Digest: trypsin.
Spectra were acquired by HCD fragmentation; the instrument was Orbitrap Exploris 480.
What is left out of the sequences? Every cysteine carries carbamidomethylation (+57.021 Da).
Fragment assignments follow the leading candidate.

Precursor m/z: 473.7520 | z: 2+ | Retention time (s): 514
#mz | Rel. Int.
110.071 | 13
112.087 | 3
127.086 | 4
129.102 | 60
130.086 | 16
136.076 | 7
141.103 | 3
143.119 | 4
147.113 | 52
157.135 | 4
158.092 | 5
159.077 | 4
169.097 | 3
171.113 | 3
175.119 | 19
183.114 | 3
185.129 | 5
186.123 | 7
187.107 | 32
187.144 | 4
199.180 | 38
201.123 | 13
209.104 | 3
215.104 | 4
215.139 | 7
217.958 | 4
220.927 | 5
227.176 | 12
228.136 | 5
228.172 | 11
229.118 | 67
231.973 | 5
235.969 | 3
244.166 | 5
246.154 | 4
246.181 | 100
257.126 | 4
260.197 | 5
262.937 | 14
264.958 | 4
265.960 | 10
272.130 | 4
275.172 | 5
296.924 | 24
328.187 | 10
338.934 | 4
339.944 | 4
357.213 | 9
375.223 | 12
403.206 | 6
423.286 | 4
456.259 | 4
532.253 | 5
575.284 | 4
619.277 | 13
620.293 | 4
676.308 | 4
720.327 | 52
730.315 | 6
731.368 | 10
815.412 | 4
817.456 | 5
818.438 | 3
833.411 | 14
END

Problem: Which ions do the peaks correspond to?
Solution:
175.12 y1 +R
403.21 y3 +NN
532.25 y4 +E
619.28 y5 +S
720.33 y6 +T
833.41 y7 +L
227.18 b2 +IL
158.09 y1-NH3
199.18 a2
112.09 R-NH3 immonium

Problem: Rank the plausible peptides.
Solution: ILTSENNR
Chance of being right: 99%